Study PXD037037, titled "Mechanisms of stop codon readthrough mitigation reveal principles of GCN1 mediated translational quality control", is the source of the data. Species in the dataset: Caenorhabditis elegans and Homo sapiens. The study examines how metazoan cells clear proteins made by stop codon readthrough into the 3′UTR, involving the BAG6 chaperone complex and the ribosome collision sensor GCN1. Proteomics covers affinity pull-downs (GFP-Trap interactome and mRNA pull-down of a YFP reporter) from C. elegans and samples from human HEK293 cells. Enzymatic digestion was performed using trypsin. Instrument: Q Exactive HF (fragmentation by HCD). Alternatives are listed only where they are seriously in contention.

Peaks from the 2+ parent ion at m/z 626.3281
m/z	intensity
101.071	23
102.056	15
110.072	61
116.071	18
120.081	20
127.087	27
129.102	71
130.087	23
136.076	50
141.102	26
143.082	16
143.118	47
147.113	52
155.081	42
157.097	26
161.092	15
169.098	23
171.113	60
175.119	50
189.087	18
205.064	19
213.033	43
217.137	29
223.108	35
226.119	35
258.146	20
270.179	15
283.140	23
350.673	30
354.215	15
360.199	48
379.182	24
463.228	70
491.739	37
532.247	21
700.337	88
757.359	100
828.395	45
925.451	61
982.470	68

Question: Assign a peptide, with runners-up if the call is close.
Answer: GLVGPAGPAGDQGR 99%

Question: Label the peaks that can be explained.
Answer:
101.071: Q immonium
127.087: int. GP-CO
129.102: int. VG-CO
141.102: int. PA-CO
143.118: a2
155.081: int. GP
157.097: int. VG
169.098: int. PA
171.113: b2
175.119: y1
226.119: int. GPA
270.179: b3
283.140: int. GPAG
350.673: y7++
360.199: y3
379.182: y8++
463.228: y10++
491.739: y11++
532.247: y5
700.337: y7
757.359: y8
828.395: y9
925.451: y10
982.470: y11

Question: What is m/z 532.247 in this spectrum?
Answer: The ion at m/z 532.247 is y5, corresponding to the last 5 residues (GDQGR), charge 1+.